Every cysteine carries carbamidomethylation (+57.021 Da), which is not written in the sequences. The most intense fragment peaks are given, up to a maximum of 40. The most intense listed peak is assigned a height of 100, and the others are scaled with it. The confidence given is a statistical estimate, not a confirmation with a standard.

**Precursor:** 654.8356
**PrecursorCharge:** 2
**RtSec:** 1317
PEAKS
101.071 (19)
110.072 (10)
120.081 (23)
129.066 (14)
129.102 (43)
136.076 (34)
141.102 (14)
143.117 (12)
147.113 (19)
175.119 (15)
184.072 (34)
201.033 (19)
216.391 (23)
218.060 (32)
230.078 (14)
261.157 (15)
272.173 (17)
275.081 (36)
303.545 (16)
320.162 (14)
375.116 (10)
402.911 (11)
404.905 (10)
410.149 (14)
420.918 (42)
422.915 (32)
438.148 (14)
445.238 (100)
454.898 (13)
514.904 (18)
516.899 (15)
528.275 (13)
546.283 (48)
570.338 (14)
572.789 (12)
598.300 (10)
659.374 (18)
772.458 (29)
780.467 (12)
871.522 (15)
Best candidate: GCGYVLITPSGGK
Assignment confidence: confident, 99%
Modifications: only the fixed ones; Mass error: +1.7 ppm; Intensity explained: 51%; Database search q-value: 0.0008; Species: Anncaliia algerae; Measured neutral mass: 1307.657 Da; Residues the ladder does not order: G1-C2, P9-S10
Annotated peaks: {"y1-H2O": 129.10, "Y immonium": 136.08, "y1": 147.11, "b2": 218.06, "y3": 261.16, "b3": 275.08, "internal GYV": 320.16, "a4": 410.15, "b4": 438.15, "y5": 445.24, "y6-H2O": 528.28, "y6": 546.28, "y7": 659.37, "y8": 772.46, "y9": 871.52}

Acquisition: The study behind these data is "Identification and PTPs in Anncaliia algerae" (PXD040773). The sample was prepared from Anncaliia algerae. Sample conditions: material: purified polar tubes from germinated spores; extract: total extract: 2.5% SDS with 100 mM DTT. The proteins had been digested by trypsin. The mass spectrometer used was Q Exactive HF, with HCD as the fragmentation method.